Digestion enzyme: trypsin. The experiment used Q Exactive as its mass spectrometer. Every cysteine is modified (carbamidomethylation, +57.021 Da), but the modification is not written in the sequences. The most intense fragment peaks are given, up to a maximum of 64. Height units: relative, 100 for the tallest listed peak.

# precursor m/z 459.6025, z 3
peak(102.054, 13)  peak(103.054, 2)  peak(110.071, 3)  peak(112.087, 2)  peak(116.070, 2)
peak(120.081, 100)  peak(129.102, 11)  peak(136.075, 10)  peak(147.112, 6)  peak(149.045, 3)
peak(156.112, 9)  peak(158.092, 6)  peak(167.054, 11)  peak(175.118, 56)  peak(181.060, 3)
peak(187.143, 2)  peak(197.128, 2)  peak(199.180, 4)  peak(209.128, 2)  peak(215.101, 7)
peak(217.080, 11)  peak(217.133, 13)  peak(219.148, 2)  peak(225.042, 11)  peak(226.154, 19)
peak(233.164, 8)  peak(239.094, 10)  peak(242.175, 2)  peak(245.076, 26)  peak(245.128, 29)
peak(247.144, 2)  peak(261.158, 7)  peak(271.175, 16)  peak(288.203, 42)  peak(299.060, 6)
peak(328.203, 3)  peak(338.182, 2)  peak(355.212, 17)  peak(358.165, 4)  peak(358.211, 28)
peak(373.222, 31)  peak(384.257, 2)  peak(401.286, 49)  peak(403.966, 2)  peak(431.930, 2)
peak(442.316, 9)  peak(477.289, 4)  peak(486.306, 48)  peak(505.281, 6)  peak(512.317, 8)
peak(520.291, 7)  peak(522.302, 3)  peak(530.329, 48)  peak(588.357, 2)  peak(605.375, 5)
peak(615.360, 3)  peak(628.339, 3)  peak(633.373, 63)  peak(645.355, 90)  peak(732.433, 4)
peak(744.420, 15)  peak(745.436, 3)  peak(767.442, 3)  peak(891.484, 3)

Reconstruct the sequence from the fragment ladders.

The precursor's neutral mass is 1375.786 Da, given m/z 459.6025 and charge 3+.

Series: y; read from: C-terminus; start: water plus a proton (19.018):
y1 175.118: +156.100 = R
y2 288.203: +113.085 = L/I
y3 401.286: +113.083 = L/I
y4 530.329: +129.043 = E
y5 645.355: +115.026 = D
y6 744.420: +99.065 = V
y7 891.484: +147.064 = F
The gap from the last y ion to the whole peptide (MH+) is 485.31, which corresponds to a gap (residues unknown)

From a start of one proton (1.007), the b ions read from the N-terminal end:
b2 226.154: +225.147 = a gap that fits K + P (order open)
b3 373.222: +147.068 = F
b4 486.306: +113.084 = L/I
b5 633.373: +147.067 = F
b6 732.433: +99.060 = V

These singly charged ions give only part of the sequence: (225.147 Da)FLFVDELLR. L is written for L/I.

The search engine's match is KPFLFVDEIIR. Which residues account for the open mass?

The gap of 225.147 is KP, calculated 225.148.
Calculated mass 1375.786 Da; observed 1375.786 Da.

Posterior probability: 99%
Annotated peaks: 102.05 -> imm E | 112.09 -> imm R-NH3 | 120.08 -> imm F | 158.09 -> y(1)-NH3 | 175.12 -> y(1) | 209.13 -> b(2)-NH3 | 215.10 -> internal VD | 217.08 -> internal DE-CO | 217.13 -> internal PF-CO | 219.15 -> internal FV-CO | 226.15 -> b(2) | 233.16 -> internal FL-CO | 245.08 -> internal DE | 245.13 -> internal PF | 247.14 -> internal FV | 261.16 -> internal FL | 271.18 -> y(2)-NH3 | 288.20 -> y(2) | 355.21 -> b(3)-H2O | 358.21 -> b(6)-NH3^2 | 373.22 -> b(3) | 384.26 -> y(3)-NH3 | 401.29 -> y(3) | 486.31 -> b(4) | 505.28 -> internal PFLF | 512.32 -> y(4)-H2O | 530.33 -> y(4) | 605.38 -> a(5) | 615.36 -> b(5)-H2O | 633.37 -> b(5) | 645.36 -> y(5) | 732.43 -> b(6) | 744.42 -> y(6) | 891.48 -> y(7)